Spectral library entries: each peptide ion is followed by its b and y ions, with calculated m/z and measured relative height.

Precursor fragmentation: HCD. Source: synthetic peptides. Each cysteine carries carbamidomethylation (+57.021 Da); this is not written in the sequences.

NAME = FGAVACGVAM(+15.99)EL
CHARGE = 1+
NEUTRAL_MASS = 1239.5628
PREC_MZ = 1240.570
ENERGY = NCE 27
205.097/4 = b2+
261.145/3 = y2+
276.134/11 = b3+
375.203/12 = b4+
408.180/30 = y3+
446.240/24 = b5+
479.217/36 = y4+
578.285/16 = y5+
606.270/37 = b6+
635.307/45 = y6+
663.292/67 = b7+
762.360/100 = b8+
795.338/79 = y7+
833.397/62 = b9+
866.375/60 = y8+
965.443/10 = y9+
980.433/32 = b10+
1036.480/5 = y10+
1109.475/38 = b11+
//

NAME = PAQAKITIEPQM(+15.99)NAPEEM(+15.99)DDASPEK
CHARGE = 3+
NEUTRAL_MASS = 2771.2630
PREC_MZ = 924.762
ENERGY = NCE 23
147.113/2 = y1+
169.097/5 = b2+
297.156/6 = b3+
368.193/4 = b4+
373.208/23 = y3+
460.240/9 = y4+
496.288/6 = b5+
531.277/5 = y5+
589.332/7 = b11++
609.372/8 = b6+
632.256/42 = y11++
646.304/5 = y6+
662.850/13 = b12++
667.774/12 = y12++
710.420/5 = b7+
719.872/21 = b13++
755.390/73 = b14++
798.314/7 = y14++
823.504/20 = b8+
908.367/7 = y8+
910.869/66 = y16++
932.959/3 = b17++
952.546/69 = b9+
975.391/8 = y17++
1037.409/5 = y9+
1177.658/7 = b11+
1200.538/12 = b22++
1263.505/100 = y11+
1334.542/8 = y12+
1448.585/7 = y13+
1509.773/10 = b14+
//

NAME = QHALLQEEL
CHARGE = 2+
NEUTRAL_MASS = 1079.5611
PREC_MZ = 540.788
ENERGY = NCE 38
132.102/99 = y1+
261.145/5 = y2+
266.125/64 = b2+
282.169/6 = b5++
337.162/100 = b3+
346.198/4 = b6++
450.246/92 = b4+
563.330/92 = b5+
691.389/38 = b6+
820.431/15 = b7+
949.474/3 = b8+
//

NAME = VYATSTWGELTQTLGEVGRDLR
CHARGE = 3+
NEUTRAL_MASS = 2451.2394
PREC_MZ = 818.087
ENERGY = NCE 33
175.119/23 = y1+
263.139/55 = b2+
288.203/90 = y2+
334.176/13 = b3+
672.865/8 = y12++
729.407/14 = y13++
793.928/11 = y14++
822.439/75 = y15++
844.464/6 = y7+
901.485/7 = y8+
915.479/55 = y16++
966.003/54 = y17++
1009.519/69 = y18++
1060.043/66 = y19++
1095.561/100 = y20++
1177.093/7 = y21++
//

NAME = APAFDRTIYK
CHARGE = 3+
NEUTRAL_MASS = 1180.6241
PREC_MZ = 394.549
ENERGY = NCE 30
147.113/22 = y1+
169.097/18 = b2+
240.134/2 = b3+
310.176/16 = y2+
329.669/1 = b6++
340.708/6 = y5++
380.193/1 = b7++
398.222/3 = y6++
471.756/37 = y7++
507.274/100 = y8++
524.308/1 = y4+
555.801/42 = y9++
680.409/2 = y5+
795.436/5 = y6+
872.462/1 = b8+
942.504/6 = y7+
1013.541/4 = y8+
//

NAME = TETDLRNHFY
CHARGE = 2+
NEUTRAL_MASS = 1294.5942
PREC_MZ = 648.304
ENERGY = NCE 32
182.081/24 = y1+
231.098/65 = b2+
329.150/49 = y2+
332.145/6 = b3+
425.222/12 = y6++
447.172/6 = b4+
466.208/10 = y3+
482.735/3 = y7++
484.233/80 = b8++
533.259/26 = y8++
557.767/64 = b9++
580.251/9 = y4+
597.781/13 = y9++
716.357/12 = b6+
736.353/19 = y5+
830.400/37 = b7+
849.437/53 = y6+
964.464/28 = y7+
967.459/100 = b8+
1065.511/58 = y8+
//

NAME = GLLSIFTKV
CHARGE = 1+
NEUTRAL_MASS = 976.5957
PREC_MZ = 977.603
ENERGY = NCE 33
171.113/26 = b2+
246.181/67 = y2+
284.197/50 = b3+
347.229/42 = y3+
371.229/100 = b4+
494.297/91 = y4+
607.381/24 = y5+
694.413/17 = y6+
//

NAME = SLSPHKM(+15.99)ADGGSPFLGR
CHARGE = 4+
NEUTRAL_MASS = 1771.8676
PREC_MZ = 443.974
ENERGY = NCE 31
175.119/17 = y1+
201.123/31 = b2+
232.140/40 = y2+
288.155/10 = b3+
295.176/31 = y5++
345.224/100 = y3+
367.203/2 = y7++
492.293/55 = y4+
549.256/5 = b11++
589.346/26 = y5+
592.772/22 = b12++
790.421/2 = y8+
//

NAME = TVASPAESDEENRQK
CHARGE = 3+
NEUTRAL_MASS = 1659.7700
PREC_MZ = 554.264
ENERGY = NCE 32
147.113/8 = y1+
201.123/35 = b2+
272.160/5 = b3+
567.755/11 = y9++
603.273/10 = y10++
651.800/100 = y11++
695.316/31 = y12++
730.834/59 = y13++
780.368/7 = y14++
803.401/8 = y6+
918.428/7 = y7+
1005.460/16 = y8+
1134.502/10 = y9+
//

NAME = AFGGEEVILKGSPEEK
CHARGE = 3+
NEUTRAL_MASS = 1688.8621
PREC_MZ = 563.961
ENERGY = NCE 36
147.113/31 = y1+
219.113/35 = b2+
276.155/37 = y2+
387.703/2 = y7++
405.198/2 = y3+
500.787/7 = y9++
502.251/79 = y4+
550.322/15 = y10++
589.283/18 = y5+
614.843/8 = y11++
646.304/100 = y6+
679.364/6 = y12++
707.864/13 = b14++
707.875/13 = y13++
736.386/50 = y14++
774.399/80 = y7+
809.920/3 = y15++
887.483/86 = y8+
1000.567/73 = y9+
1099.636/21 = y10+
1228.678/7 = y11+
//

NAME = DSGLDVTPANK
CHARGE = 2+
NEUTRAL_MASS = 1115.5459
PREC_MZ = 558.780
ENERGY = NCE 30
147.113/49 = y1+
203.066/19 = b2+
260.088/36 = b3+
261.156/17 = y2+
332.193/6 = y3+
373.172/18 = b4+
429.240/76 = y8++
429.246/76 = y4+
530.293/58 = y5+
629.362/28 = y6+
744.389/100 = y7+
857.473/18 = y8+
914.494/26 = y9+
//